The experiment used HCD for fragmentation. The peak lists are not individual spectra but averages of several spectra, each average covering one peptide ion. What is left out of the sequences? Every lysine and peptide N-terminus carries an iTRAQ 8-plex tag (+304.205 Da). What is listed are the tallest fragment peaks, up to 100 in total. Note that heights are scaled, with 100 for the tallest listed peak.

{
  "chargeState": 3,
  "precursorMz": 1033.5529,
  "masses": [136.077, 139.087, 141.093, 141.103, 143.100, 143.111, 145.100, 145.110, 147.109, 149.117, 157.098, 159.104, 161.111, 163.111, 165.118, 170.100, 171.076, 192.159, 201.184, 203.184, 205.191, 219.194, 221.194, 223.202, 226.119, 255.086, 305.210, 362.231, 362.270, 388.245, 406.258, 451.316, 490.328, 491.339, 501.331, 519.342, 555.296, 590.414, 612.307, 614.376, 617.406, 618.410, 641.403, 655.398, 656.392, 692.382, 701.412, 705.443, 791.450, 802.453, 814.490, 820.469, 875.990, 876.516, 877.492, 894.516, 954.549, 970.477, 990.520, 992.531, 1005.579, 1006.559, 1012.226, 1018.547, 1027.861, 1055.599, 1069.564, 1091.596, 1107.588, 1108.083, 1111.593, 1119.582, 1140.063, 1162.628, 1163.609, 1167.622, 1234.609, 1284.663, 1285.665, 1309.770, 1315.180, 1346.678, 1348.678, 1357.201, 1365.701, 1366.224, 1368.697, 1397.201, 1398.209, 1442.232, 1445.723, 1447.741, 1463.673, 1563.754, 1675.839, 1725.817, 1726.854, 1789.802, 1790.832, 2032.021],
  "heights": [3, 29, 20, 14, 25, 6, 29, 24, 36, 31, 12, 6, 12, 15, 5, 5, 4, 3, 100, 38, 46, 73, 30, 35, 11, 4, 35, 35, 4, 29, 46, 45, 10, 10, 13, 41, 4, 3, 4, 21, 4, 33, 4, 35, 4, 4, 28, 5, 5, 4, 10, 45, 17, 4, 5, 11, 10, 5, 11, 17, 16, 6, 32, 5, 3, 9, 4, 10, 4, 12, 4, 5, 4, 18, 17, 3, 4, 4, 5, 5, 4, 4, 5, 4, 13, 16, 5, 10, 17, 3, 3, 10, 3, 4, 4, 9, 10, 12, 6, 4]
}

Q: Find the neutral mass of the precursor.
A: By the relation M = (m/z − 1.00728) × 3, M is 3097.637 Da.

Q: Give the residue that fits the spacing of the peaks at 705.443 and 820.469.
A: For a gap of 115.026, the match is aspartate (D), with residue mass 115.027.

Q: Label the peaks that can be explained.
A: 136.077 [immonium Y], 305.210 [tag ion], 406.258 [b1], 451.316 [y1], 491.339 [a2], 501.331 [b2-H2O], 519.342 [b2], 590.414 [a3], 614.376 [y2], 618.410 [b3], 655.398 [b7(2+)], 692.382 [int. SDGK], 701.412 [y3], 705.443 [b4], 802.453 [b5-H2O], 814.490 [y4], 820.469 [b5], 875.990 [b11(2+)], 877.492 [b6], 954.549 [y6-CH4SO], 990.520 [b13(2+)], 1012.226 [p-CH4SO(3+)], 1018.547 [y6], 1027.861 [p-NH3(3+)], 1055.599 [y7-CH4SO], 1069.564 [b15(2+)], 1108.083 [y15-CH4SO(2+)], 1111.593 [y14(2+)], 1119.582 [y7], 1140.063 [y15(2+)], 1234.609 [y8], 1284.663 [y9-CH4SO], 1285.665 [y9-CH4SO iso1], 1309.770 [b7], 1348.678 [y9], 1463.673 [y10]

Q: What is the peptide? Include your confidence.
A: TIVSDGKPQTDNDTGM(ox)ISYK, 99%

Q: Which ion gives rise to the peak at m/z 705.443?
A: The identity of the m/z 705.443 peak is b4: the first 4 residues (TIVS), charge 1+.